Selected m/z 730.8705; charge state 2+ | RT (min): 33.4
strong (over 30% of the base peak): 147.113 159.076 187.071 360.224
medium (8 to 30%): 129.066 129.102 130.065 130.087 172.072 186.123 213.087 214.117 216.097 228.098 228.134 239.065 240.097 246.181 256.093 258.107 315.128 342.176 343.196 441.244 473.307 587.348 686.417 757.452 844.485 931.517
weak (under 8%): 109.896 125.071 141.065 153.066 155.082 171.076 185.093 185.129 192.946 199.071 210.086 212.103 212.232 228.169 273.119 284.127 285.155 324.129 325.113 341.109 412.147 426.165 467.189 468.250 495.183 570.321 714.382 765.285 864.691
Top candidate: DAAGNTSSAVNINVK
How sure: almost certain
Molecular formula: C59H101N19O24 | Monoisotopic mass: 1459.7267 Da | Mass error: -0.2 ppm | Explained intensity: 76% | Bond coverage: 12 of 14 | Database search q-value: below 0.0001 | From protein: Amidase enhancer domain protein (lytB, A0A0B6AHN6) | Location: 1090-1104 | Taxon: Priestia megaterium | Observed mass: 1459.726 Da | Order not fixed by the main ion series: D1-A2, N5-T6
Marked peaks: int(AG) = 129.066, y1-H2O = 129.102, y1-NH3 = 130.087, y1 = 147.113, a2 = 159.076, int(GN) = 172.072, int(VN-CO) = 186.123, b2 = 187.071, int(VN) = 214.117, int(NT) = 216.097, int(NI) = 228.134, y2-H2O = 228.169, b3-H2O = 240.097, y2 = 246.181, b3 = 258.107, int(GNT) = 273.119, int(AVN) = 285.155, b4 = 315.128, int(NIN) = 342.176, y3-NH3 = 343.196, y3 = 360.224, b5-NH3 = 412.147, int(VNIN) = 441.244, y4 = 473.307, y5-NH3 = 570.321, y5 = 587.348, y6 = 686.417, y7 = 757.452, y8 = 844.485, y9 = 931.517

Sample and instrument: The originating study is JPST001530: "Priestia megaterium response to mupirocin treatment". The specimen is from Priestia megaterium NBRC 15308 = ATCC 14581. The sample: strain: NBRC 15308 (ATCC 14581). Protease for the digest: trypsin. The instrument was Q Exactive.